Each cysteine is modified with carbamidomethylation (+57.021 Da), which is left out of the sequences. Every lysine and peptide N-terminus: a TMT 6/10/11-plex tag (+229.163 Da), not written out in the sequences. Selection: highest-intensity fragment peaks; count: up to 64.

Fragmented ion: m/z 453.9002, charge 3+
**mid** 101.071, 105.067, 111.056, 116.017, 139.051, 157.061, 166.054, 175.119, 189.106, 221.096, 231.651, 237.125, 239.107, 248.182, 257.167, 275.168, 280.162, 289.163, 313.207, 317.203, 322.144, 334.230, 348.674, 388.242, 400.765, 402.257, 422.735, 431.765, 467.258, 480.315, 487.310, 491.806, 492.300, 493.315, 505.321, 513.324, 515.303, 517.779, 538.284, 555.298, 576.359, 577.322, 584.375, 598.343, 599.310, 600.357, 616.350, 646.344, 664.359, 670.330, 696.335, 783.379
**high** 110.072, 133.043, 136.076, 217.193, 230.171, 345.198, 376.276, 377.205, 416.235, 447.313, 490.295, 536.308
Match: M[Oxidation]LSSCCK (very strong, 99%)
Modifications: oxidation on M1
Calculated monoisotopic mass: 1358.6762 Da
Mass error: +1.9 ppm
Neutral mass: 1358.679 Da
Residues the ladder does not order: none
Peak assignments: Imm-C(cam) 133.043 | cleaved tag 230.171 | y3++ 348.674 | y1 376.276 | b1 377.205 | b2 490.295 | b3-CH4SO 513.324 | y2 536.308 | b3 577.322 | b4-CH4SO 600.357 | b4-H2O 646.344 | b4 664.359 | y3 696.335 | y4 783.379

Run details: Organism(s): Rattus norvegicus. Protease used: trypsin. Fragmentation by HCD; spectra measured on Q Exactive HF.